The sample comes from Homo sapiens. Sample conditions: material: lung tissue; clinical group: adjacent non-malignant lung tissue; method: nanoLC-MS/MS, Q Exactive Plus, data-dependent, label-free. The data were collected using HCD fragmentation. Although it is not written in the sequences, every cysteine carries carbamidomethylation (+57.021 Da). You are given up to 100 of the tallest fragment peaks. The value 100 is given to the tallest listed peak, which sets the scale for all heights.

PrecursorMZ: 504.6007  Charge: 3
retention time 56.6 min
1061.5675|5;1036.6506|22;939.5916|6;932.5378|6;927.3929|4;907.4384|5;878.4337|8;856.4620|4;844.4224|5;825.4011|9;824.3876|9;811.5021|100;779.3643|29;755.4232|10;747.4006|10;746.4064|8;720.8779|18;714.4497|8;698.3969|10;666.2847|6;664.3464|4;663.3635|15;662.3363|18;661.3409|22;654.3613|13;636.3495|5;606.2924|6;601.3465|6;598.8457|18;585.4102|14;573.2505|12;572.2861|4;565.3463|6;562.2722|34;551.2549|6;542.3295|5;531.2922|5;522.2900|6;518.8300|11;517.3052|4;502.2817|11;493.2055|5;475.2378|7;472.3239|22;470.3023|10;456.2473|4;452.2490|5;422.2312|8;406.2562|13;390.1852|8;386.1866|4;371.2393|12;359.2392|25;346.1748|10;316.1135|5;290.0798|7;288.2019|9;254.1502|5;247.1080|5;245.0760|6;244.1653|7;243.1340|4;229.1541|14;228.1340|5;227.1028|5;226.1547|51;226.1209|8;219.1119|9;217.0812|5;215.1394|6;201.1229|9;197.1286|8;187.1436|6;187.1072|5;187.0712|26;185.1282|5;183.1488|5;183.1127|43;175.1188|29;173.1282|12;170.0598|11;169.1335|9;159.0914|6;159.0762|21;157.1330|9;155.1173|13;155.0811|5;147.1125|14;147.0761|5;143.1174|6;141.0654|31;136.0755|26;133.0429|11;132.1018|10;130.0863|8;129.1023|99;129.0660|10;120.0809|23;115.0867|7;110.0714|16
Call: ADECPKPELLAIR [confident]
Modifications: only the fixed ones | Formula: C65H110N18O21S | Error: -0.7 ppm | Matched intensity: 32% | Bond coverage: 12 of 12 | Precursor neutral mass: 1510.780 Da
Fragment annotation: 133.0429 imm(C(cam)) | 159.0762 a2 | 175.1188 y1 | 187.0712 b2 | 288.2019 y2 | 316.1135 b3 | 359.2392 y3 | 386.1866 int CPK | 406.2562 y7^2+ | 452.2490 int PKPE | 470.3023 y8^2+ | 472.3239 y4 | 518.8300 y9^2+ | 585.4102 y5 | 598.8457 y10^2+ | 654.3613 y11-H2O^2+ | 663.3635 y11^2+ | 714.4497 y6 | 720.8779 y12^2+ | 811.5021 y7 | 927.3929 b8 | 939.5916 y8 | 1036.6506 y9